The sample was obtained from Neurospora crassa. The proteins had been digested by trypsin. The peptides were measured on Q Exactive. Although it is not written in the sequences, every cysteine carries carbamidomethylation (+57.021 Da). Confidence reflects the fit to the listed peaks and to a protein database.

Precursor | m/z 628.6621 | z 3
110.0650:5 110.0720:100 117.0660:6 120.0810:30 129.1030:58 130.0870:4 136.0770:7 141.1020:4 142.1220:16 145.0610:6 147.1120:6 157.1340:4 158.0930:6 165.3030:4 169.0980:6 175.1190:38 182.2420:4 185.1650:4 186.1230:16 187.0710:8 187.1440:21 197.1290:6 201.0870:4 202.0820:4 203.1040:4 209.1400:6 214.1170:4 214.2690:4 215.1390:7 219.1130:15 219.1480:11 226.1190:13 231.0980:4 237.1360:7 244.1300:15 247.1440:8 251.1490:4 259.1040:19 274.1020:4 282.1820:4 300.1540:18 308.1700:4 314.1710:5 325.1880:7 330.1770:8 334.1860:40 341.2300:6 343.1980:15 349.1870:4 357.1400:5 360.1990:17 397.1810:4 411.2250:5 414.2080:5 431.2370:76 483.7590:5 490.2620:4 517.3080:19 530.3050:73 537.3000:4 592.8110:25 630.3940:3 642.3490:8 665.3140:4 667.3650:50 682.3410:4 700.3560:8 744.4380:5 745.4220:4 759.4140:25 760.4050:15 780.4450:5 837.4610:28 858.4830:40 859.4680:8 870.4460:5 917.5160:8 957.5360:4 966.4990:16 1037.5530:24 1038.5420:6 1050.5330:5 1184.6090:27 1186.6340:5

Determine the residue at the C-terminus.
Arginine, R.

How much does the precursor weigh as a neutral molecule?
1882.964 Da, obtained as 3 × (m/z − 1.00728).

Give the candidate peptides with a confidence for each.
  GSNVDKVFAEGLHVAGQR	99%

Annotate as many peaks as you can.
110.0720 immonium H, 117.0660 a2, 120.0810 immonium F, 145.0610 b2, 158.0930 y1-NH3, 175.1190 y1, 186.1230 internal NV-CO, 187.0710 internal EG, 201.0870 internal AE, 202.0820 internal SN, 209.1400 internal HV-CO, 214.1170 internal NV, 219.1130 internal FA, 219.1480 internal VF-CO, 237.1360 internal HV, 244.1300 internal DK, 247.1440 internal VF, 251.1490 internal LH, 259.1040 b3, 300.1540 internal EGL, 308.1700 internal GLH, 334.1860 y6++, 343.1980 internal VDK, 360.1990 y3, 414.2080 y4-NH3, 431.2370 y4, 483.7590 y9++, 530.3050 y5, 592.8110 y11++, 642.3490 y12++, 667.3650 y6, 700.3560 b7, 780.4450 y7, 837.4610 y8, 966.4990 y9, 1037.5530 y10, 1184.6090 y11

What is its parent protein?
Profilin (NCU06397, V5IQ46), residues 57 to 74.